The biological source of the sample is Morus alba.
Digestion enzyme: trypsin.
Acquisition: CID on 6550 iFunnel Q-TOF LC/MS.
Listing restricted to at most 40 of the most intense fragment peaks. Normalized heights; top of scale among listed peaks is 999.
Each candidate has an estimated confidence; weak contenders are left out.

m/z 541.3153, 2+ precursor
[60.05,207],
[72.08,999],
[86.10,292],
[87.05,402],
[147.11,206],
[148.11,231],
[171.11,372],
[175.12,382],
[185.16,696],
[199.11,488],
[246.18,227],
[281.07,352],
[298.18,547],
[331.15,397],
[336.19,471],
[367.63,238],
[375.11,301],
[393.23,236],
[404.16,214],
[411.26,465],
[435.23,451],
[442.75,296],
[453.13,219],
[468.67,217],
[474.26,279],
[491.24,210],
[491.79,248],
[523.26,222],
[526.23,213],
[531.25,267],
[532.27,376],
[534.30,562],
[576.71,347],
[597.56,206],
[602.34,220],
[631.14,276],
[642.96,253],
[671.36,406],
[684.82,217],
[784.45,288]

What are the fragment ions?
175.12 → y1
435.23 → y3
534.30 → y4
671.36 → y5
336.19 → y5^2
784.45 → y6
491.79 → y8^2
199.11 → b2
298.18 → b3
411.26 → b4
171.11 → a2
72.08 → V immonium
86.10 → L/I immonium

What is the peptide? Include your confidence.
#1 [+27.9949]-AVVIHVPYR: 0.90

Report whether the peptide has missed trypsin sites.
No missed sites.

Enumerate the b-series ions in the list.
b2, b3 and b4.

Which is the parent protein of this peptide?
40S ribosomal protein S7 (L484_019950, W9R7J6, Morus notabilis), residues 60 to 68.